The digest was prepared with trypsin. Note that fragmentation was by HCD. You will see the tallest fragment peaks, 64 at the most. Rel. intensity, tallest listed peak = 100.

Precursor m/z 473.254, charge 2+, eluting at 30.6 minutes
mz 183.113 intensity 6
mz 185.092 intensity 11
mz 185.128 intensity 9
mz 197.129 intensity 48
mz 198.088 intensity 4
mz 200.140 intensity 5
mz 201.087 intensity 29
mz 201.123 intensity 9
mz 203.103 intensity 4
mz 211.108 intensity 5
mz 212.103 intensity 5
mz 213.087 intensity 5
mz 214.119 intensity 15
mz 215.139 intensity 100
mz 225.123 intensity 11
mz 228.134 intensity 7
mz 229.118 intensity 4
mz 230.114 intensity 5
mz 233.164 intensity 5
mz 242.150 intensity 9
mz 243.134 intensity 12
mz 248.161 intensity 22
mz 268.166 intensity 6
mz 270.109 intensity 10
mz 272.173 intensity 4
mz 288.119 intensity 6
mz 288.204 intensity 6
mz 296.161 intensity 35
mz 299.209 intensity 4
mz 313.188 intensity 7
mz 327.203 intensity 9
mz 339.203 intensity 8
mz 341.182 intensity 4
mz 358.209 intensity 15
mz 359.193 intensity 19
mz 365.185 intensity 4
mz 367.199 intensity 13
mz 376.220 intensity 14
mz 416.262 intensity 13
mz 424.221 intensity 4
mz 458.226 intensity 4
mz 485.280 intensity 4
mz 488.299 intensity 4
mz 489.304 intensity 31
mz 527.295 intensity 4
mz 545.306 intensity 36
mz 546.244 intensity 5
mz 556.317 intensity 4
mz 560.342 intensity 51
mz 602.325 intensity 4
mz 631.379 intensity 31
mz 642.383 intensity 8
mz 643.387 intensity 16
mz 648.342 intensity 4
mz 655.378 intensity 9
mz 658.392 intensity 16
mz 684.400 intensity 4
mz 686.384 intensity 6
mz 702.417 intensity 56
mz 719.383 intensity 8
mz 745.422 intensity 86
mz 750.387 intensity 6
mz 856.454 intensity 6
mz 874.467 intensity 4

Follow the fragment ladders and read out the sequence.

The neutral mass is 944.493 Da for the 2+ precursor at m/z 473.254.

y ions, from the C-terminus, starting at water plus a proton (19.018):
y2 288.204: +269.186 = possibly L/I + R (order not shown)
y3 416.262: +128.058 = Q
y4 545.306: +129.044 = E
y5 658.392: +113.086 = L/I
y6 745.422: +87.030 = S
y7 874.467: +129.045 = E
Subtracting the last y ion from MH+: 71.03 = A

From the N-terminus, the b series, with one proton (1.007) as its origin:
b2 201.087: +200.080 = possibly A + E, or C + P (order not shown)
b3 288.119: +87.032 = S

These singly charged ions give only part of the sequence: AESLEQ{269.186}. Read L as L or I.

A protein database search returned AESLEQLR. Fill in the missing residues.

- LR: calculated 269.185, observed 269.186
The peptide's calculated mass is 944.493 Da.

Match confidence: 0.99
Annotation:
201.087,b2
270.109,b3-H2O
288.119,b3
288.204,y2
416.262,y3
458.226,internal SLEQ
527.295,y4-H2O
545.306,y4
658.392,y5
745.422,y6
856.454,y7-H2O
874.467,y7
Probably co-isolated: EIAAALQTK (2+, m/z 472.77): b2 243.134, y2 248.161, y3 376.220, y4 489.304, y5 560.342, y6 631.379, y7 702.417